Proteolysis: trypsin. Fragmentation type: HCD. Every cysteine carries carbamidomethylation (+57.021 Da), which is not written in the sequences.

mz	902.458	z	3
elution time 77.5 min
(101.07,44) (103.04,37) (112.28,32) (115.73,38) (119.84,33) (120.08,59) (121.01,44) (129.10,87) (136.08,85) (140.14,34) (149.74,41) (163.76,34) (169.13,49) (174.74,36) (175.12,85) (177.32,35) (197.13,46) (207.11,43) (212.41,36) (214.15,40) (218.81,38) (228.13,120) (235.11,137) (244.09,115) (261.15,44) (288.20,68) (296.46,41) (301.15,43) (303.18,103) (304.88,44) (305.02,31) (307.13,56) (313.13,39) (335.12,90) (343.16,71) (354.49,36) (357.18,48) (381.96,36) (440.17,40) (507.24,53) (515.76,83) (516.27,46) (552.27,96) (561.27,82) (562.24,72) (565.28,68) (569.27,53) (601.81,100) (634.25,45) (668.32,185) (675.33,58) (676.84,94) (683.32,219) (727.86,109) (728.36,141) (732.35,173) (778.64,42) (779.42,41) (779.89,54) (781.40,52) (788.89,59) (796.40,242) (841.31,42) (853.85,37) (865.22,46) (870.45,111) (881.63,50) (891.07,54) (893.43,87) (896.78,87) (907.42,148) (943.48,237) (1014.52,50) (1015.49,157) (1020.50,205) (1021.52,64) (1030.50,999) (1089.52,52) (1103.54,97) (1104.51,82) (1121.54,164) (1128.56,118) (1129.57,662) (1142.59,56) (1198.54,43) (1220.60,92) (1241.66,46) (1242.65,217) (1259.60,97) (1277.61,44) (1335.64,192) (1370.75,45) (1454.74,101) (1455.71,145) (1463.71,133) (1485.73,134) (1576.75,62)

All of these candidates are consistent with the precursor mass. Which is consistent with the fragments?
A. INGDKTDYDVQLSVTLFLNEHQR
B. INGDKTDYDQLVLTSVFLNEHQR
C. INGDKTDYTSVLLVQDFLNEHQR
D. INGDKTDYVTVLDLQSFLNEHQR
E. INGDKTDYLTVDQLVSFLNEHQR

Best fit: E

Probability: 0.99
Identified fragments: y1 at 175.12, y2 at 303.18, y4 at 569.27, y5 at 683.32, y6 at 796.40, y7 at 943.48, y8 at 1030.50, y8++ at 515.76, y9 at 1129.57, y9++ at 565.28, y10 at 1242.65, y12 at 1485.73, y18++ at 1089.52, b2 at 228.13, b8 at 907.42, b9 at 1020.50, b10 at 1121.54, b10++ at 561.27, b11 at 1220.60, b12 at 1335.64, b12++ at 668.32, b13 at 1463.71, b13++ at 732.35, b14++ at 788.89, y8-NH3++ at 507.24, b10-H2O at 1103.54, b10-NH3 at 1104.51, b10-H2O++ at 552.27, b11-H2O++ at 601.81, b14-H2O++ at 779.89, p-NH3+++ at 896.78, SF-CO internal at 207.11, SF internal at 235.11, DQ internal at 244.09, GDK internal at 301.15, VDQ internal at 343.16, DQL internal at 357.18, Q immonium at 101.07, F immonium at 120.08, Y immonium at 136.08